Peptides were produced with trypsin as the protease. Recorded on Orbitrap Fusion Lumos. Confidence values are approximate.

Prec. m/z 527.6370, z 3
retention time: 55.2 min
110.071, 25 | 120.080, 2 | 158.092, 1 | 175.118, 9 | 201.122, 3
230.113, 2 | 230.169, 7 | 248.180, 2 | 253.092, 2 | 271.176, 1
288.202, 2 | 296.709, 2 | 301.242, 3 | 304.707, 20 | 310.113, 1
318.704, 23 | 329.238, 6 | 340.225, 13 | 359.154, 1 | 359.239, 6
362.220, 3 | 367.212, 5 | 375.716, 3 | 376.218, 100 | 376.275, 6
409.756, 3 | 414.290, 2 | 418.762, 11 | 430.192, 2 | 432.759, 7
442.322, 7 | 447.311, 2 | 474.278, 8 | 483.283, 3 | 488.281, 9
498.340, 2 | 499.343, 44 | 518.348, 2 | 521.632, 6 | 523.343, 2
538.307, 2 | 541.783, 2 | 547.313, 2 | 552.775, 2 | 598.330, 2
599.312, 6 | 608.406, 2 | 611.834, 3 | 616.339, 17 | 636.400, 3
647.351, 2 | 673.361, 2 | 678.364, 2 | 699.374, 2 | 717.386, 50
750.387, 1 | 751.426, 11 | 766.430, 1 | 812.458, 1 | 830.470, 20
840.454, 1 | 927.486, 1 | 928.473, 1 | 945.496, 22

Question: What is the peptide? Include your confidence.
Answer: (+229.16)-VLGHDITQEAIR
Match confidence: 99%

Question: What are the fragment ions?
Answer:
* 110.071 = H immonium
* 158.092 = y1-NH3
* 175.118 = y1
* 230.113 = int(TQ)
* 230.169 = intact tag
* 253.092 = int(HD)
* 271.176 = y2-NH3
* 288.202 = y2
* 301.242 = a1
* 310.113 = int(GHD)
* 318.704 = b4(2+)
* 329.238 = b1
* 359.154 = int(TQE)
* 359.239 = y3
* 367.212 = b5-H2O(2+)
* 376.218 = b5(2+)
* 430.192 = int(TQEA)
* 432.759 = b6(2+)
* 442.322 = b2
* 474.278 = b7-H2O(2+)
* 483.283 = b7(2+)
* 488.281 = y4
* 499.343 = b3
* 521.632 = prec-H2O(3+)
* 538.307 = b8-H2O(2+)
* 541.783 = y9(2+)
* 547.313 = b8(2+)
* 598.330 = y5-H2O
* 599.312 = y5-NH3
* 608.406 = a4
* 611.834 = b9(2+)
* 616.339 = y5
* 636.400 = b4
* 647.351 = b10(2+)
* 699.374 = y6-H2O
* 717.386 = y6
* 751.426 = b5
* 812.458 = y7-H2O
* 830.470 = y7
* 927.486 = y8-H2O
* 928.473 = y8-NH3
* 945.496 = y8

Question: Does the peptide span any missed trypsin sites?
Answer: Zero.

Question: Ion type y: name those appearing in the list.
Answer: y1, y2, y3, y4, y5, y6, y7, y8 and y9.